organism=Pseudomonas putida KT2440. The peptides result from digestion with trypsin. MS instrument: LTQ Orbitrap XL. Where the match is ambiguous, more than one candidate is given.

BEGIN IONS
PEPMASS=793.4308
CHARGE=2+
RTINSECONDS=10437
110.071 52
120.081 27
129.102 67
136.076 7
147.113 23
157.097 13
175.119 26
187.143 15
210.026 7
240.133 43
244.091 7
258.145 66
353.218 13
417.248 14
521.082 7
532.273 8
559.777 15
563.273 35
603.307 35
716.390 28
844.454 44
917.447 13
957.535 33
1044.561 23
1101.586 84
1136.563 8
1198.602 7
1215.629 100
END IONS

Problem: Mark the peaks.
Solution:
175.119,y1
417.248,y3
532.273,y4
603.307,y5
716.390,y6
844.454,y7
957.535,y8
1044.561,y9
1101.586,y10
1215.629,y11
157.097,b2
258.145,b3
1198.602,y11-NH3
240.133,b3-H2O
353.218,b4-H2O
129.102,a2

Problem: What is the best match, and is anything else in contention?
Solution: GVTLNGSLQLADLER
Estimated confidence: 99%

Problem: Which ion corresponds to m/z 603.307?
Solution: mz=603.307; ion=y5; description=the last 5 residues (ADLER), charge 1+

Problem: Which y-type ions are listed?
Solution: y1, y3, y4, y5, y6, y7, y8, y9, y10 and y11.

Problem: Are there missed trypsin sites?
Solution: Zero missed sites.

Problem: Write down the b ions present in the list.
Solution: b2 and b3.